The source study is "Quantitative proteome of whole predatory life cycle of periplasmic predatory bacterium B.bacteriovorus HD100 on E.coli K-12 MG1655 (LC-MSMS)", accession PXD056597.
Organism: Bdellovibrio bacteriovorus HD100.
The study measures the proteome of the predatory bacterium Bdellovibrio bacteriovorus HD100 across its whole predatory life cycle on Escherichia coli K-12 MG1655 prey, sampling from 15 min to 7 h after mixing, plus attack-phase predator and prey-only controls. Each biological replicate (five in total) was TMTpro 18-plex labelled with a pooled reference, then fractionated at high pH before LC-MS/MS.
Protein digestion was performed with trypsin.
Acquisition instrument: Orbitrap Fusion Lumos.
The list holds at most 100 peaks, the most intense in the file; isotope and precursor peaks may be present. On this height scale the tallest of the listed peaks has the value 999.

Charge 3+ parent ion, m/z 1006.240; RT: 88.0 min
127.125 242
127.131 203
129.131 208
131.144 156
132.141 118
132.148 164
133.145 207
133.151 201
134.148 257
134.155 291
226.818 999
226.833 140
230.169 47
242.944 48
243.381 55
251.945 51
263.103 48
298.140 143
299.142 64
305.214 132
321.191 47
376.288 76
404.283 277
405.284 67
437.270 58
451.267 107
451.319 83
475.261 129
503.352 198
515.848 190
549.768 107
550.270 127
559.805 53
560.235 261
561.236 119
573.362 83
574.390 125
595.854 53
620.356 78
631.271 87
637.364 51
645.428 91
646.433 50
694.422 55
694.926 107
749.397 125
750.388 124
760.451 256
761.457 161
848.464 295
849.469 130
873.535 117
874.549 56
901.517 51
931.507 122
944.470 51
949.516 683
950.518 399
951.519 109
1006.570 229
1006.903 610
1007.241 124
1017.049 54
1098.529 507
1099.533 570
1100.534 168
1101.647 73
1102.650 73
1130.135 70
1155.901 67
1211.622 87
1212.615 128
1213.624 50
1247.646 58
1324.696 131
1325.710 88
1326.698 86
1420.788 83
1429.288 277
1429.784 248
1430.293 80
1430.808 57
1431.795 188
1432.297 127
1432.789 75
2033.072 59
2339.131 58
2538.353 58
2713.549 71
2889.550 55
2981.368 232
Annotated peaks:
127.125 reporter ion
127.131 reporter ion
129.131 reporter ion
131.144 reporter ion
132.141 reporter ion
132.148 reporter ion
133.145 reporter ion
133.151 reporter ion
134.148 reporter ion
134.155 reporter ion
305.214 cleaved tag
376.288 a1
404.283 b1
405.284 b1 isotope
451.319 y1
503.352 b2
515.848 y3²⁺
573.362 y4²⁺
574.390 b3
645.428 b4
646.433 b4 isotope
694.422 y6²⁺
760.451 b5
761.457 b5 isotope
873.535 b6
901.517 y10²⁺
1101.647 b8
1102.650 b8 isotope
Best hit: [TMTpro]-VVAADILDNGELDLEDFK[TMTpro]K[TMTpro]
Assignment confidence: almost certain, 99%
Chemical formula: C117[13C]21H225N25[15N]6O42 | Explained intensity: 30% | Backbone bonds with an ion: 12 of 18 | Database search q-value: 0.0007 | From protein: Cysteine desulfurase (csdB, Q6MRA3) | Location: 144-162 | Taxon: Bdellovibrio bacteriovorus
Probably co-isolated: [TMTpro]-SIDEVTPAEFDALLLPGGHSPDYLR (3+, m/z 1006.19): y3 451.267, b3 620.356, b4 749.397, b5 848.464, b6 949.516, y10 1098.529, y11 1211.622, y12 1324.696